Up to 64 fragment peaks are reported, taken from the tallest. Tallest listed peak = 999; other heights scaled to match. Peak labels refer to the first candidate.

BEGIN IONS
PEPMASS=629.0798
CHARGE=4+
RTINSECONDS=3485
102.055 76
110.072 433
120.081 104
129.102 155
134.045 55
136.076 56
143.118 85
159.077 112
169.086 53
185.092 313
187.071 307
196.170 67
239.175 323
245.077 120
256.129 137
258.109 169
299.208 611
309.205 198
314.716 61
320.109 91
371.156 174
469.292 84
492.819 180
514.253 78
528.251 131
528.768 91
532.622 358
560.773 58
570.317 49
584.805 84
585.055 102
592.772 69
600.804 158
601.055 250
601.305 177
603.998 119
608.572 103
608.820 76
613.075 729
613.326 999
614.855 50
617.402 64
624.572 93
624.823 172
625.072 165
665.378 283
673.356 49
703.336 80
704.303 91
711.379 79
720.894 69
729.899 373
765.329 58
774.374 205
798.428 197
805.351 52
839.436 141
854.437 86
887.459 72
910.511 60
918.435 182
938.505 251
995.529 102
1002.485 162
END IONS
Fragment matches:
y5(2+)	314.72
y8(2+) +VKE	492.82
y10(2+) +ED	614.86
y11(2+) +T	665.38
y12(2+) +E	729.90
y13(2+) +H	798.43
y13(3+)	532.62
y14(3+) +L	570.32
y15(3+) +T	604.00
b6	704.30
b7 +T	805.35
b8 +L	918.44
b9(2+) +H	528.25
b10(2+) +E	592.77
b13(2+) +TED	765.33
y12-H2O(2+)	720.89
b8-CH4SO	854.44
a2	143.12
prec-CH4SO(4+)	613.08
prec-H2O(4+)	624.57
prec-NH3(4+)	624.82
imm. E	102.06
imm. H	110.07
prec-CH4SO(4+)+i	613.33
prec-NH3(4+)+i	625.07
Suggested sequence: GLM[Oxidation]RDDTLHETEDVKEAIRRL
Confidence in the match: fairly high
Chemical formula: C104H177N33O37S
Precursor error: +7.8 ppm
Explained intensity: 48%
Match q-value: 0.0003
Taxon: Mus musculus
Residues the ladder does not order: G1-D6, E12-D13, V14-E16, A17-L21

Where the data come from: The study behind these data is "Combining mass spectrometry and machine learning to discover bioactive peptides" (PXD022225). Source species: Mus musculus. Peptidome map of seven metabolically active mouse tissues (liver, muscle, ileum, brain, pancreas, epididymal and subcutaneous fat) from four diabetes-research mouse groups: leptin receptor-deficient db/db versus db/+ on C57BL/KS, and C57BL/6J on low-fat versus high-fat diet, with 12 animals per group. The data were used to train a machine learning model that ranks candidate bioactive peptides, some of which were then tested for function. The sample: material: brain; strain: C57BL/KS; genotype: Lepr db/+; health: lean control; time: age 15 weeks. The samples were not digested with a protease. Fragmentation mode: HCD.